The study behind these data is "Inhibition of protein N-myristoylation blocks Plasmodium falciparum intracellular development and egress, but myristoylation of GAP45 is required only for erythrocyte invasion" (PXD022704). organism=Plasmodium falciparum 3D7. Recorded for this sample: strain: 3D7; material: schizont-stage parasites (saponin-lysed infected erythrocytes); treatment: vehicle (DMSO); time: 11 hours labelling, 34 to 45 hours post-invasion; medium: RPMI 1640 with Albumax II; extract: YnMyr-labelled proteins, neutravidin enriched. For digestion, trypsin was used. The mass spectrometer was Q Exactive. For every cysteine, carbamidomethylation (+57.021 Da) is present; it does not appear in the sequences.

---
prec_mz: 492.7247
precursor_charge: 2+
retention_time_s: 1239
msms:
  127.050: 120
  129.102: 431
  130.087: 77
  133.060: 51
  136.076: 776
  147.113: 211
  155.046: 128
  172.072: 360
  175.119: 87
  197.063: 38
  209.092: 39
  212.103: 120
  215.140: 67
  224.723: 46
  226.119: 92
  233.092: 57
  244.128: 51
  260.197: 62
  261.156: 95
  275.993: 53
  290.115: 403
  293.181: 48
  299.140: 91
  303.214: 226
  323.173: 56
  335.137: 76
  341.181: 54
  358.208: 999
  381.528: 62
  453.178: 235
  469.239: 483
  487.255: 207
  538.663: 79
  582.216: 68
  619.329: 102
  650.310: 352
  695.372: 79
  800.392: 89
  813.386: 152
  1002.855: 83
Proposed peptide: GNYYEPNK, probability 99%
Elemental formula: C44H61N11O15 | Calculated monoisotopic mass: 983.4349 Da | Error: -0.0 ppm | Backbone bonds with an ion: 6 of 7 | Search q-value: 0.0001 | From protein: EF-hand calcium-binding domain-containing protein, putative (PF3D7_1463900, Q8IKJ8) | Precursor neutral mass: 983.435 Da
Fragment matches: 129.102: y(1)-H2O | 130.087: y(1)-NH3 | 136.076: immonium Y | 147.113: y(1) | 155.046: b(2)-NH3 | 172.072: b(2) | 212.103: internal PN | 244.128: y(4) 2+ | 261.156: y(2) | 335.137: b(3) | 341.181: y(3)-NH3 | 358.208: y(3) | 469.239: y(4)-H2O | 487.255: y(4) | 650.310: y(5) | 813.386: y(6)